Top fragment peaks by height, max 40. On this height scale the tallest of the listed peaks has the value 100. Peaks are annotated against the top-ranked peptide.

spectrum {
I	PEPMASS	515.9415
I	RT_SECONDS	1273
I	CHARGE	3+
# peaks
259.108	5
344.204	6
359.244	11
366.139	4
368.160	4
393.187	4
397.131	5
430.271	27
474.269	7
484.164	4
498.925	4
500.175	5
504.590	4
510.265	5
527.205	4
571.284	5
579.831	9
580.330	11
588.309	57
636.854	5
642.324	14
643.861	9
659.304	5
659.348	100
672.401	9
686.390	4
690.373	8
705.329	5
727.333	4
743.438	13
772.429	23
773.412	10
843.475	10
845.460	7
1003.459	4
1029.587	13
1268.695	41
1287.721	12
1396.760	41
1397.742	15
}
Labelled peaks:
359.244  y3
430.271  y4
672.401  y6
743.438  y7
1029.587  y10
579.831  y11^2+
643.861  y12^2+
1003.459  b9
1268.695  y12-H2O
1396.760  y13-H2O
1397.742  y13-NH3
500.175  b4-NH3
393.187  b7-H2O^2+
510.265  prec-NH3^3+
773.412  prec^2+
580.330  y11^2+ isotope
Possible sequences:
  MQQEGTKAEIAAIR [firm, 99%]
Modified residues: none | Calculated monoisotopic mass: 1544.7981 Da | Error: +3.0 ppm | Matched intensity: 43% | Backbone bonds with an ion: 8 of 13 | Protein: Cell division protein ZapA (zapA, A0A0H3CCW6) | Location: 80-93 | Protein's organism: Caulobacter vibrioides | Observed mass: 1544.803 Da | Stretches of unproven order: M1-Q2, G5-K7, A12-R14
Probably mixed in: ADALANEGLR (2+, m/z 515.27): y4 474.269, y5 588.309, y6 659.348, y7 772.429, y8 843.475

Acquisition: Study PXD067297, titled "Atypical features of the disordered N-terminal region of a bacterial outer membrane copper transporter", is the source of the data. The sample was taken from Caulobacter vibrioides NA1000. Sample details: strain: NA1000; medium: PYE. Digestion: trypsin. Instrument = timsTOF Pro.